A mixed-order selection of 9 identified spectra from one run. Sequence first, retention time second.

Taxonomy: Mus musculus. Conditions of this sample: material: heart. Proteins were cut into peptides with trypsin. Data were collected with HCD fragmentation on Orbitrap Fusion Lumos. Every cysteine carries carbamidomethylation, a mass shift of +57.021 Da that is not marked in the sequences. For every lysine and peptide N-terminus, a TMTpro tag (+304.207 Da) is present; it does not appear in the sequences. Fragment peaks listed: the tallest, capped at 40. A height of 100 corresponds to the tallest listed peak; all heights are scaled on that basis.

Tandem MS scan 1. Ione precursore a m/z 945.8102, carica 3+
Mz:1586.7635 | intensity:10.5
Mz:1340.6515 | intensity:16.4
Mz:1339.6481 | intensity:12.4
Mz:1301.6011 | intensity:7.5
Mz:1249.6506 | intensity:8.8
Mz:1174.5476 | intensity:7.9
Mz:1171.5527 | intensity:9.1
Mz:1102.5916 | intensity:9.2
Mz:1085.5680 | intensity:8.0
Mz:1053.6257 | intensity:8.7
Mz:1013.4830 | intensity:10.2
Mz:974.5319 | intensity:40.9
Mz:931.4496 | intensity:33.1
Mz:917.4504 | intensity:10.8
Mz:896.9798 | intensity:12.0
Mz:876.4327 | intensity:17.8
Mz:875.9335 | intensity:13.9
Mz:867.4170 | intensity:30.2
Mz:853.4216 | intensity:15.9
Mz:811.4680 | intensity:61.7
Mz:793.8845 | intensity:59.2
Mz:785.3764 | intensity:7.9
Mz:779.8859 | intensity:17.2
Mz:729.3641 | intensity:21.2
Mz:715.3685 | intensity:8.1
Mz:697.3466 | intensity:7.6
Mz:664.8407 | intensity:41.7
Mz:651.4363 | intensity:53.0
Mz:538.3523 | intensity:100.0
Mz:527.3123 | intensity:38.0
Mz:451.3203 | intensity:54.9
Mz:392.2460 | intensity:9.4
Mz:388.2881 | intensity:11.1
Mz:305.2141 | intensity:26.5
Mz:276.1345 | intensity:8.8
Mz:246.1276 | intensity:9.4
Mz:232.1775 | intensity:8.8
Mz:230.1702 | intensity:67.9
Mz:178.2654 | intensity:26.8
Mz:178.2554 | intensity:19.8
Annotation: {"int(FQ)": 276.1345, "whole tag": 305.2141, "b1": 392.2460, "y1": 451.3203, "b4^2+": 527.3123, "y2": 538.3523, "y3": 651.4363, "b6^2+": 664.8407, "b7^2+": 729.3641, "b8-17^2+": 785.3764, "b8^2+": 793.8845, "y4": 811.4680, "b9^2+": 867.4170, "b10^2+": 931.4496, "y5": 974.5319, "b4": 1053.6257, "y6-17": 1085.5680, "y6": 1102.5916, "y7": 1249.6506, "b8": 1586.7635}
Sequences that fit:
1. SKNDCDEEFQYCLSK - 0.99
RT: 52.5 min

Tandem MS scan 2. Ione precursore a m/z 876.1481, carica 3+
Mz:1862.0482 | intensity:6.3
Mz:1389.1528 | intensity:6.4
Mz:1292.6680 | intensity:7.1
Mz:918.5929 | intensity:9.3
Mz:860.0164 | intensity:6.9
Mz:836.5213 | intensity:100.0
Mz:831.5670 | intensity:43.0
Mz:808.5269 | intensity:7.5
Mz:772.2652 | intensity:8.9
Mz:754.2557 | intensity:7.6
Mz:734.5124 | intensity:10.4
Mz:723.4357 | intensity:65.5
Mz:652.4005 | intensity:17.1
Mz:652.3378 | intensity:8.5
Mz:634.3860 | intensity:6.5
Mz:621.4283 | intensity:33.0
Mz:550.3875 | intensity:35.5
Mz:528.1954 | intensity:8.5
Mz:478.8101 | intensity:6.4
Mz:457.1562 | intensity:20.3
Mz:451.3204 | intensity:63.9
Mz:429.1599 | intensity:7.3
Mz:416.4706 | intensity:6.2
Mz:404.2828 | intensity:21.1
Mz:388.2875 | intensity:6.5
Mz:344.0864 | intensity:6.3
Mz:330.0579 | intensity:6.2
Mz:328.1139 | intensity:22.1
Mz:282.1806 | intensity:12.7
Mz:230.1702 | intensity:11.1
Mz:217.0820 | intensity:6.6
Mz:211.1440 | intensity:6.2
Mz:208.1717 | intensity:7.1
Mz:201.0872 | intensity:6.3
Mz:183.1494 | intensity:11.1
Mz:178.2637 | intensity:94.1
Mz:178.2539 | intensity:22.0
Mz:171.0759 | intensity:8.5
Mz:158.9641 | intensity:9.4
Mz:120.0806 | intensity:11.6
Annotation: {"imm(F)": 120.0806, "int(LP-28)": 183.1494, "int(EA)": 201.0872, "int(LP)": 211.1440, "int(DT)": 217.0820, "int(ALP)": 282.1806, "int(PDD)": 328.1139, "b1": 404.2828, "y1": 451.3204, "int(PDDE)": 457.1562, "int(PDDEA)": 528.1954, "y2": 550.3875, "y3": 621.4283, "b3-18": 634.3860, "b3": 652.4005, "b4": 723.4357, "y4": 734.5124, "a5": 808.5269, "y5": 831.5670, "b5": 836.5213, "y6": 918.5929, "b9": 1292.6680}
Sequences that fit:
1. VTFALPDDEAEDTSPLAVK - 0.90
RT: 87.2 min

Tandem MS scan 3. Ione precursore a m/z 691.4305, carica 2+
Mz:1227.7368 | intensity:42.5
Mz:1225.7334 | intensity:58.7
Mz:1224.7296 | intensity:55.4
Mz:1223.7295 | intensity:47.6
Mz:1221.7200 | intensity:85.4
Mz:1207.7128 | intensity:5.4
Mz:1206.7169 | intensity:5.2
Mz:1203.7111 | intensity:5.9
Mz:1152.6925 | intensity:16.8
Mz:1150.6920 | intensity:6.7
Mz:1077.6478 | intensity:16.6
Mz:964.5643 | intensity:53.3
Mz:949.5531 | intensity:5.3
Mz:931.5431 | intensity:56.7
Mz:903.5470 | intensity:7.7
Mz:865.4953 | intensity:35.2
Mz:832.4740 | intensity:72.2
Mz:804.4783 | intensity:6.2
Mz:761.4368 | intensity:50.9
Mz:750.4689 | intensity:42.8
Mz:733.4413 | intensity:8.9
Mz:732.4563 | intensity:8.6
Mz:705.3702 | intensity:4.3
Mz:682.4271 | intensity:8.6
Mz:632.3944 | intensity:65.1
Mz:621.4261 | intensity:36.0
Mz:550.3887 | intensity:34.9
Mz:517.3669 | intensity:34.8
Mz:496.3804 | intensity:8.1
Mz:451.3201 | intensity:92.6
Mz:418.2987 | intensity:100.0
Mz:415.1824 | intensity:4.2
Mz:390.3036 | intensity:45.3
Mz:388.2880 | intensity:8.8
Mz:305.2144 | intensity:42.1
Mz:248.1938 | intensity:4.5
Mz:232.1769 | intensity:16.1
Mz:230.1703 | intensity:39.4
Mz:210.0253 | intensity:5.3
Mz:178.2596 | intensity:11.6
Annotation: {"whole tag": 305.2144, "a1": 390.3036, "int(VDEA)": 415.1824, "b1": 418.2987, "y1": 451.3201, "b2": 517.3669, "y2": 550.3887, "y3": 621.4261, "b3": 632.3944, "p-18^2+": 682.4271, "y4-18": 732.4563, "y4-17": 733.4413, "y4": 750.4689, "b4": 761.4368, "a5": 804.4783, "b5": 832.4740, "y5": 865.4953, "a6": 903.5470, "b6": 931.5431, "y6": 964.5643}
Sequences that fit:
1. IVDEAVK - 0.99
RT: 48.1 min

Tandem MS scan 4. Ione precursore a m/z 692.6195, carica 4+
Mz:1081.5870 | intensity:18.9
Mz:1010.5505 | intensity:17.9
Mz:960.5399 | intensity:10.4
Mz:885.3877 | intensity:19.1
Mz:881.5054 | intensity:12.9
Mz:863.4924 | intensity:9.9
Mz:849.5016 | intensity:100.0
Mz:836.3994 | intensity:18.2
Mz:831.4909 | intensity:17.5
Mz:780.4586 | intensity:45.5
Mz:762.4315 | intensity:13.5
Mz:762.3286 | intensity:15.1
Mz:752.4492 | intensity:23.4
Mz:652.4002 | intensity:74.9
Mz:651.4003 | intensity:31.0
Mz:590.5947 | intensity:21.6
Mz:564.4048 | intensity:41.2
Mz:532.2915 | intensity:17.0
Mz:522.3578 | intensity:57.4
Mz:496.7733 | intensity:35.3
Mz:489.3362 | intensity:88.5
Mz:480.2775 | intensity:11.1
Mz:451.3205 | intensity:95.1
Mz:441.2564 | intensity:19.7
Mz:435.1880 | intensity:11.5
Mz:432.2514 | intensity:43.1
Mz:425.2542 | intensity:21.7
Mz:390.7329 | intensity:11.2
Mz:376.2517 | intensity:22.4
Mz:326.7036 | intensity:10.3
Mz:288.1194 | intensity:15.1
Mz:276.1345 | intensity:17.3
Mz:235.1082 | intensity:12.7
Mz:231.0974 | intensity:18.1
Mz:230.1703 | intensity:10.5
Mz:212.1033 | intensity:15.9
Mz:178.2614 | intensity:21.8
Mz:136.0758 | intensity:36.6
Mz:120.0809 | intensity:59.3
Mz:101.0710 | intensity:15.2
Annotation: {"imm(Q)": 101.0710, "imm(F)": 120.0809, "imm(Y)": 136.0758, "int(TE)": 231.0974, "int(FQ)": 276.1345, "int(TAD)": 288.1194, "b1": 376.2517, "y5^2+": 425.2542, "int(FTAD)": 435.1880, "y1": 451.3205, "y6-18^2+": 480.2775, "b2": 489.3362, "y2": 522.3578, "y3": 651.4003, "b3": 652.4002, "y4": 752.4492, "b4": 780.4586, "y5-18": 831.4909, "y5": 849.5016, "b5-18": 863.4924, "b5": 881.5054, "y6-17": 960.5399, "b6": 1010.5505, "b7": 1081.5870}
Sequences that fit:
1. ALYQTEAFTADFQQPTEAK - 0.99
RT: 78.5 min

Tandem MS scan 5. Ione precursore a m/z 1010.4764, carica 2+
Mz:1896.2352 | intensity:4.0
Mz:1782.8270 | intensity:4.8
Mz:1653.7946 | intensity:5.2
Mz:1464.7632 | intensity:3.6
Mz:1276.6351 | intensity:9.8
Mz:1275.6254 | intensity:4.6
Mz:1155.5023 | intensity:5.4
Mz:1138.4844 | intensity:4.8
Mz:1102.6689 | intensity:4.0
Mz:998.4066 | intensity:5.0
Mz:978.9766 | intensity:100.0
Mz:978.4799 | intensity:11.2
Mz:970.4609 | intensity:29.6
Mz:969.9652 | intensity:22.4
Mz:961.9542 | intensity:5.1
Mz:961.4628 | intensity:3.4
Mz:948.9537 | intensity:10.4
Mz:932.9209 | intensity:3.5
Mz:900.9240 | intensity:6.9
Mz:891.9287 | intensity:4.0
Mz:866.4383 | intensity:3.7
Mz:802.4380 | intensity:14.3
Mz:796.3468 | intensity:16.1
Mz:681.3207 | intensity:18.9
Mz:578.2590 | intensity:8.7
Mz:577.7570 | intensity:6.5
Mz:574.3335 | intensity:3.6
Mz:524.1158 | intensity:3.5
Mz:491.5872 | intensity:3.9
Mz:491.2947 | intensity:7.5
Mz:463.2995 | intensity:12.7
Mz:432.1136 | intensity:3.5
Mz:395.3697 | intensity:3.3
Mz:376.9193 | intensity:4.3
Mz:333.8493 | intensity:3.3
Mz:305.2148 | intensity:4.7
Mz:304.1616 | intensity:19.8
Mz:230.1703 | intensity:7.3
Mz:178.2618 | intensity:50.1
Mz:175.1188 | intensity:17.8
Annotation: {"y1": 175.1188, "y2": 304.1616, "whole tag": 305.2148, "a1": 463.2995, "b1": 491.2947, "b2-64": 574.3335, "y9^2+": 577.7570, "y9^2+ isotope": 578.2590, "y5": 681.3207, "y6": 796.3468, "b4-64": 802.4380, "b4": 866.4383, "p-64^2+": 978.4799, "b8-64": 1275.6254}
Sequences that fit:
1. WM[Oxidation]IDSRDDFTEER - 0.98
RT: 50.6 min

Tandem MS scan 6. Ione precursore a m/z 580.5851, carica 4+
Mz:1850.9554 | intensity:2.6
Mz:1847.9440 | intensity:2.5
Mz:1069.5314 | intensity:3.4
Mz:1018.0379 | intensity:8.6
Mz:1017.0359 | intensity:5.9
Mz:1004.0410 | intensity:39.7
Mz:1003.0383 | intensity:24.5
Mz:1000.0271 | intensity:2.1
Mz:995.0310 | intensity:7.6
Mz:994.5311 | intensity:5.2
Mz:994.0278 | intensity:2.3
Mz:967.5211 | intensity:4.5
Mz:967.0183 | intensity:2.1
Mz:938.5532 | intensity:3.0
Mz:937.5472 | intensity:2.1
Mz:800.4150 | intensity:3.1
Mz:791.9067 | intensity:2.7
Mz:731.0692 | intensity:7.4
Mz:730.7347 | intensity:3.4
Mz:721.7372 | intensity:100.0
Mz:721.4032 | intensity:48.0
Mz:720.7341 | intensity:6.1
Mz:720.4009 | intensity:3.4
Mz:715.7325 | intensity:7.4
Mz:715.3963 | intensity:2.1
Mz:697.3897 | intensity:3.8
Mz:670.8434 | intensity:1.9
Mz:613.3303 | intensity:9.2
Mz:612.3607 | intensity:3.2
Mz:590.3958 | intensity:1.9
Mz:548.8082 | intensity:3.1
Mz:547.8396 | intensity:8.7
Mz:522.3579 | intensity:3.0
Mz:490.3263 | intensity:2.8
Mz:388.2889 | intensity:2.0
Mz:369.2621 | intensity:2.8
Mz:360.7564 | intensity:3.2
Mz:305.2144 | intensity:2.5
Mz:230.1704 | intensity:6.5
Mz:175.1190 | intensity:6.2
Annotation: {"y1": 175.1190, "whole tag": 305.2144, "y3^2+": 360.7564, "b1^2+": 369.2621, "b3^2+": 490.3263, "b4^2+": 547.8396, "y6^2+": 548.8082, "y2-17": 590.3958, "b5^2+": 612.3607, "y7^2+": 613.3303, "y8^2+": 670.8434, "y10^2+": 791.9067, "b8^2+": 800.4150}
Sequences that fit:
1. KLEDECSELKR - 0.99
RT: 36.7 min

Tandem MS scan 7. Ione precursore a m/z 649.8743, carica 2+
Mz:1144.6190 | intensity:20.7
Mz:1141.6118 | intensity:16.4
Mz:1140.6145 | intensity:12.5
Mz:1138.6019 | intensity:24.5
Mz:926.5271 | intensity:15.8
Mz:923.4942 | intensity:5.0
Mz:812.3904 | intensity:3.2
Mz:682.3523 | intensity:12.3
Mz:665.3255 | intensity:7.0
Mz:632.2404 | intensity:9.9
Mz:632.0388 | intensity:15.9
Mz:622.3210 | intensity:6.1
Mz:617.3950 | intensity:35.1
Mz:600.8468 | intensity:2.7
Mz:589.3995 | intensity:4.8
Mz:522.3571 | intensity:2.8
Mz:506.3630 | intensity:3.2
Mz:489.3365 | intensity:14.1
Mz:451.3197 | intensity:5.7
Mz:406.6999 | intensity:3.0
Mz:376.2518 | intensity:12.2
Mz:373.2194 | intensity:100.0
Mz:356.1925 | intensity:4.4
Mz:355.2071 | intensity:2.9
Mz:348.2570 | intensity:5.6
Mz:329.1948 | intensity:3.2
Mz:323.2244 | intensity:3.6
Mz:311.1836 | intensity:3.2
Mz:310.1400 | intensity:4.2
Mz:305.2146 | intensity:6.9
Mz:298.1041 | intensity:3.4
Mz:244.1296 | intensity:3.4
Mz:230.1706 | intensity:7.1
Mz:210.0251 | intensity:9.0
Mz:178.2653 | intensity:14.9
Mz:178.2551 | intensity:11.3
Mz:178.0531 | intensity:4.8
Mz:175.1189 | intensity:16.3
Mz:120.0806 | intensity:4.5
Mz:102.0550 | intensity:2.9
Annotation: {"y1": 175.1189, "whole tag": 305.2146, "int(PPD)": 310.1400, "a1": 348.2570, "y3-18": 355.2071, "y3-17": 356.1925, "y3": 373.2194, "b1": 376.2518, "b2": 489.3365, "a3": 589.3995, "b3": 617.3950, "y6-17": 665.3255, "y6": 682.3523, "y8": 923.4942, "b6": 926.5271}
Sequences that fit:
1. ALQPPDPTR - 0.95
RT: 32.5 min

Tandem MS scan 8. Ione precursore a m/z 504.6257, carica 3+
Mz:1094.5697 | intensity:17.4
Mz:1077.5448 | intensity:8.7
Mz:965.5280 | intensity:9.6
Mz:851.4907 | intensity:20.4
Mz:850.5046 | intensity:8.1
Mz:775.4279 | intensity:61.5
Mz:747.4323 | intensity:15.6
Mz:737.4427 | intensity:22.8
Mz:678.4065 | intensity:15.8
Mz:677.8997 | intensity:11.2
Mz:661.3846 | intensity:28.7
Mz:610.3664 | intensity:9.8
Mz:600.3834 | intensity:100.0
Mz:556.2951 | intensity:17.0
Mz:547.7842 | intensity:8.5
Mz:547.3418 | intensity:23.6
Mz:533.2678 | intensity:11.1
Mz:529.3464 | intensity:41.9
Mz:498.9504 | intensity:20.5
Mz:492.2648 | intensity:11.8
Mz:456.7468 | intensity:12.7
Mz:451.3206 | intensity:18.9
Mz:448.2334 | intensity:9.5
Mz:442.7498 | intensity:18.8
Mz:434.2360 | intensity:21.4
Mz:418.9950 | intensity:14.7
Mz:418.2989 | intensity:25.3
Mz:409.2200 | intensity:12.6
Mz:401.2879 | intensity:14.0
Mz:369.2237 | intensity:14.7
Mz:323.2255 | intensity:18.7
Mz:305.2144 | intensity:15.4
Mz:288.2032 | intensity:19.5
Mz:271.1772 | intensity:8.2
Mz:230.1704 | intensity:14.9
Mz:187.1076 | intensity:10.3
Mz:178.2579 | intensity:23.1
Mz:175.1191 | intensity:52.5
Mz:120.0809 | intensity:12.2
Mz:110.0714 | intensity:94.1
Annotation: {"imm(H)": 110.0714, "y1": 175.1191, "y2-17": 271.1772, "y2": 288.2032, "whole tag": 305.2144, "y6^2+": 369.2237, "y3": 401.2879, "b1": 418.2989, "b5-17^2+": 448.2334, "b5^2+": 456.7468, "b6^2+": 492.2648, "p-17^3+": 498.9504, "y4": 529.3464, "b2": 547.3418, "y9^2+": 547.7842, "b7^2+": 556.2951, "y5": 600.3834, "b3": 661.3846, "y6": 737.4427, "a4": 747.4323, "b4": 775.4279, "y7": 851.4907, "y8": 965.5280, "y9-17": 1077.5448, "y9": 1094.5697}
Sequences that fit:
1. LENNHAQLLR - 0.99
RT: 31.4 min

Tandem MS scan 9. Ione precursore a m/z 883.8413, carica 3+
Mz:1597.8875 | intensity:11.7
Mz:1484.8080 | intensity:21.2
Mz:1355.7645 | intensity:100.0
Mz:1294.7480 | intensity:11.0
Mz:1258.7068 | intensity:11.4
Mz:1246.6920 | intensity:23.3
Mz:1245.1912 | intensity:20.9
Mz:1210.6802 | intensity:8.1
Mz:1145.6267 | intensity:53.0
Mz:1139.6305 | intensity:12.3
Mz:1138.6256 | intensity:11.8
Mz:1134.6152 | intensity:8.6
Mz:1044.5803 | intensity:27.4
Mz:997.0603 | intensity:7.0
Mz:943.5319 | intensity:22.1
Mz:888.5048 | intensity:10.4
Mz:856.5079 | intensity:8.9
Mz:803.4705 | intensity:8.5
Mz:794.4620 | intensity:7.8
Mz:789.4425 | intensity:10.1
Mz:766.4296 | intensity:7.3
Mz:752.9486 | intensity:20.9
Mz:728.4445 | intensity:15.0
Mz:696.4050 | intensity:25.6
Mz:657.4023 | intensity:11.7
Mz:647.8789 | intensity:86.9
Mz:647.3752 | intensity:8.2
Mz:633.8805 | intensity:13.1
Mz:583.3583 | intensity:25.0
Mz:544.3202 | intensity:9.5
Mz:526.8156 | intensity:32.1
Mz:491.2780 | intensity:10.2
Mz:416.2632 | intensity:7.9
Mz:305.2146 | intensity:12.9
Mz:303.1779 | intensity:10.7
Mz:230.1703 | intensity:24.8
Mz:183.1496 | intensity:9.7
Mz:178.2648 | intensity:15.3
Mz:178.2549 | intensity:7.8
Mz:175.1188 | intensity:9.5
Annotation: {"y1": 175.1188, "y3": 303.1779, "whole tag": 305.2146, "y4": 416.2632, "b2": 491.2780, "b4^2+": 526.8156, "y5": 544.3202, "b5^2+": 583.3583, "b6^2+": 647.8789, "y6": 657.4023, "b7^2+": 696.4050, "y7": 728.4445, "b8^2+": 752.9486, "b9-18^2+": 794.4620, "b9^2+": 803.4705, "y8": 856.5079, "b11-18^2+": 888.5048, "y9": 943.5319, "b13^2+": 997.0603, "y10": 1044.5803, "y11": 1145.6267, "y12": 1258.7068, "b6": 1294.7480, "y13": 1355.7645, "y14": 1484.8080, "y15": 1597.8875}
Sequences that fit:
1. GEKELEPITTSQALQIAGR - 0.99
RT: 64.1 min